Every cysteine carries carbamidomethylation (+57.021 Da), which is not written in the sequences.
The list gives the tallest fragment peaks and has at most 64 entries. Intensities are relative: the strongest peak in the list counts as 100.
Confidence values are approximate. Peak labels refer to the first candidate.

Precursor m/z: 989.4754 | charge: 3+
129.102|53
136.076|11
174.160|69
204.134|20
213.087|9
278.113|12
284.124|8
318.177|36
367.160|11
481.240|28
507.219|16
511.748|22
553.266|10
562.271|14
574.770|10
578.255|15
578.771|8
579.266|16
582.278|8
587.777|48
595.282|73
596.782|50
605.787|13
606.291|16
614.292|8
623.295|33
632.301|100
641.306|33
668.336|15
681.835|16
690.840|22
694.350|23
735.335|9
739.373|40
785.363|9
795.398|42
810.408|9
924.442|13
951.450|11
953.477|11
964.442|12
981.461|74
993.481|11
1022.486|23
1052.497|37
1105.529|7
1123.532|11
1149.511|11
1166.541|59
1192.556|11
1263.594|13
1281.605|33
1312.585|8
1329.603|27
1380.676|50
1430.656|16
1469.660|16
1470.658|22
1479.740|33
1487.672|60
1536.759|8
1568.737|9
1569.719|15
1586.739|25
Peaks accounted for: [(204.134, "y(2)+ +GK"), (318.177, "y(3)+ +N"), (481.240, "y(4)+ +Y"), (595.282, "y(5)+ +N"), (694.350, "y(6)+ +V"), (795.398, "y(7)+ +T"), (924.442, "y(8)+ +E"), (981.461, "y(9)+ +G"), (1052.497, "y(10)+ +A"), (1166.541, "y(11)+ +N"), (1329.603, "y(12)+ +Y"), (1430.656, "y(13)+ +T"), (1487.672, "y(14)+ +G"), (1586.739, "y(15)+ +V"), (668.336, "b(6)+"), (739.373, "b(7)+ +A"), (951.450, "b(9)+ +PD"), (1022.486, "b(10)+ +A"), (511.748, "b(10)++"), (1123.532, "b(11)+ +T"), (562.271, "b(11)++"), (605.787, "b(12)++ +S"), (1281.605, "b(13)+ +A"), (641.306, "b(13)++"), (1380.676, "b(14)+ +V"), (690.840, "b(14)++"), (1479.740, "b(15)+ +V"), (1536.759, "b(16)+ +G"), (993.481, "b(20)++"), (129.102, "y(1)-H2O+"), (578.255, "y(5)-NH3+"), (964.442, "y(9)-NH3+"), (1149.511, "y(11)-NH3+"), (574.770, "y(11)-H2O++"), (1312.585, "y(12)-NH3+"), (1469.660, "y(14)-H2O+"), (1470.658, "y(14)-NH3+"), (735.335, "y(14)-H2O++"), (1568.737, "y(15)-H2O+"), (1569.719, "y(15)-NH3+"), (785.363, "y(15)-NH3++"), (1105.529, "b(11)-H2O+"), (553.266, "b(11)-H2O++"), (1192.556, "b(12)-H2O+"), (596.782, "b(12)-H2O++"), (1263.594, "b(13)-H2O+"), (632.301, "b(13)-H2O++"), (681.835, "b(14)-H2O++"), (810.408, "b(17)-H2O++"), (213.087, "PD internal"), (278.113, "YN internal"), (284.124, "APD internal"), (136.076, "imm Y"), (606.291, "b(12)++ iso1")]
Best match: TTTIHNAPDATSAVVGTYNAGETVNYNGK
Confidence in the match: secure, 99%
Error: -0.3 ppm
Share of listed intensity explained: 86%
Backbone bonds with an ion: 21 of 28
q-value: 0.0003
Observed mass: 2965.404 Da
Order not shown by the fragments: T1-N6, P8-D9, G28-K29

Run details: Protein cleavage by trypsin. Analysis was carried out on Q Exactive HF.